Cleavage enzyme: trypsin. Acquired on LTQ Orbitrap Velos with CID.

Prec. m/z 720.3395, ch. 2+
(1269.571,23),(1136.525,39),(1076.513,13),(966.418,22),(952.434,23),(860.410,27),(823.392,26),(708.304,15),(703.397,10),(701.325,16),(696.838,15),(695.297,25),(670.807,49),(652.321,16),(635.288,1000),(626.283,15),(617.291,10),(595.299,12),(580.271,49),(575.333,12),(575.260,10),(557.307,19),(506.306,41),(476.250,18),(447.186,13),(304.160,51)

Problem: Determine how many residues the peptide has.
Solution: A total of 12 residues.

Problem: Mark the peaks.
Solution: 304.16 -> y2 +ER; 580.27 -> y4 +FE; 695.30 -> y5 +D; 823.39 -> y6 +K; 952.43 -> y7 +E; 1269.57 -> y10 +PGY; 635.29 -> y10(2+); 670.81 -> y11(2+) +A; 617.29 -> b6; 860.41 -> b8 +KD; 1136.53 -> b10 +FE; 626.28 -> y10-H2O(2+); 447.19 -> PGYE internal

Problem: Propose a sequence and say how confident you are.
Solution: VAPGYEKDFEER
Confidence: 99%

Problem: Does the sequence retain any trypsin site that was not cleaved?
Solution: n = 1; after K7.

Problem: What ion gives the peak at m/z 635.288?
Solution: It is y10(2+) at m/z 635.288: the last 10 residues (PGYEKDFEER), charge 2+.